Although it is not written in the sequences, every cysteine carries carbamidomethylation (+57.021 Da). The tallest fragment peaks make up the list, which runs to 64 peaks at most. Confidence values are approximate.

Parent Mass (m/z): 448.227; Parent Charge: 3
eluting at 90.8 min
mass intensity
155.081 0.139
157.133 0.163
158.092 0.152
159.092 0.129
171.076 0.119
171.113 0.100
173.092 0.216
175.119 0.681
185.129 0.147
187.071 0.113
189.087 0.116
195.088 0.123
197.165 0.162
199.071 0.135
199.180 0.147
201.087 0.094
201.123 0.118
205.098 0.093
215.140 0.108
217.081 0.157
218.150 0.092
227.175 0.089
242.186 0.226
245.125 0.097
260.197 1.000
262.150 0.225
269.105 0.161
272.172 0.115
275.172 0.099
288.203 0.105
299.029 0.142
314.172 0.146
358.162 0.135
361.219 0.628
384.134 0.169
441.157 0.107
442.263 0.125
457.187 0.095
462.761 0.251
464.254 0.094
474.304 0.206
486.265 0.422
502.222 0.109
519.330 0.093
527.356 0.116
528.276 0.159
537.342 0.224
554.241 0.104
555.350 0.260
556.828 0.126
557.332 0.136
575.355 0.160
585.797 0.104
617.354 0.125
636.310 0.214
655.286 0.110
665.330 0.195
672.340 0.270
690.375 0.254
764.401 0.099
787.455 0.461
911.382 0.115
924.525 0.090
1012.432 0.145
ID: ATDMHGLLEDLK (99%)
Formula: C57H95N15O20S | Calculated mass: 1341.6599 Da | Explained intensity: 33% | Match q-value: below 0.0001 | Taxon: Ruegeria pomeroyi
Explained peaks: 260.197 = y2+, 617.354 = y5+, 787.455 = y7+, 924.525 = y8+, 462.761 = y8++, 528.276 = y9++, 585.797 = y10++, 636.310 = y11++, 173.092 = b2+, 242.186 = y2-H2O+, 486.265 = y4-H2O+, 155.081 = b2-H2O+, 358.162 = int. LED, 384.134 = int. DMH, 441.157 = int. DMHG
Another precursor seems to contribute: EALKLAESALKESMAAK (4+, m/z 448.25): 201.087 = b2+, 218.150 = y2+, 314.172 = b3+, 442.263 = b4+, 555.350 = b5+, 764.401 = y7+

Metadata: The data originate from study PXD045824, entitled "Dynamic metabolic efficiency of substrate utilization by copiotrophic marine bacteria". Species listed for the study: Alteromonas macleodii and Ruegeria pomeroyi DSS-3. Protein cleavage by trypsin. Mass spectrometer: Orbitrap Fusion.